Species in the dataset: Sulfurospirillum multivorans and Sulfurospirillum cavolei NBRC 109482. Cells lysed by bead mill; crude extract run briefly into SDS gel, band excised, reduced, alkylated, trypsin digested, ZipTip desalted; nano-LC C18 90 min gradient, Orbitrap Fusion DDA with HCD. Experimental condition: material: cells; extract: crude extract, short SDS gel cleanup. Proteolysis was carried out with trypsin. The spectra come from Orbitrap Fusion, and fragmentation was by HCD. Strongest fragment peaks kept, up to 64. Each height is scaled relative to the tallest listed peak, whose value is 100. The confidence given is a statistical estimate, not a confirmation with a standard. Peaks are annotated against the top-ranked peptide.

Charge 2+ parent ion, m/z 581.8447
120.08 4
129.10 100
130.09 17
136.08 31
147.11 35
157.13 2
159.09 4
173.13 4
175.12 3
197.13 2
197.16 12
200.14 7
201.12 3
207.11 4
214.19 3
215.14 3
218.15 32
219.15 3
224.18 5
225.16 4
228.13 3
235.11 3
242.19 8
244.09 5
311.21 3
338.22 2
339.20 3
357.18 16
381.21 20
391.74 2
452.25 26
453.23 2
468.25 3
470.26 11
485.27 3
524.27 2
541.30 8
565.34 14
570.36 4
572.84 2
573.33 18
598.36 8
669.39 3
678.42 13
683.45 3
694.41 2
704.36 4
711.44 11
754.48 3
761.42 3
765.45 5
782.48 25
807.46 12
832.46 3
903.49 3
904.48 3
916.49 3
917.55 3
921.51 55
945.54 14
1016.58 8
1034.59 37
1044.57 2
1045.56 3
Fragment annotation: 147.11 y1 +K, 218.15 y2 +A, 381.21 y3 +Y, 452.25 y4 +A, 565.34 y5 +I, 678.42 y6 +L, 807.46 y7 +E, 921.51 y8 +N, 1034.59 y9 +L, 242.19 b2 +KL, 485.27 b4 +NE, 598.36 b5 +L, 711.44 b6 +I, 782.48 b7 +A, 391.74 b7^2, 945.54 b8 +Y, 1016.58 b9 +A, 129.10 y1-H2O, 130.09 y1-NH3, 200.14 y2-H2O, 201.12 y2-NH3, 903.49 y8-H2O, 904.48 y8-NH3, 224.18 b2-H2O, 225.16 b2-NH3, 338.22 b3-H2O, 339.20 b3-NH3, 468.25 b4-NH3, 694.41 b6-NH3, 765.45 b7-NH3, 214.19 a2, 570.36 a5, 683.45 a6, 754.48 a7, 917.55 a8, 572.84 precursor-H2O^2, 573.33 precursor-NH3^2, 207.11 int AY-CO, 228.13 int LN, 235.11 int AY, 244.09 int NE, 357.18 int LNE, 470.26 int LNEL, 136.08 Imm-Y
Likeliest peptide: KLNELIAYAK, very high, 99%
Modifications: none
Calculated mass: 1161.6758 Da
Intensity explained: 89%
Backbone bonds with an ion: 9 of 9
Protein: Phosphomannomutase / phosphoglucomutase (SMUL_2488, A0AA86DYX0)
Protein positions: 443-452
Protein's organism: Sulfurospirillum multivorans
Order not shown by the fragments: none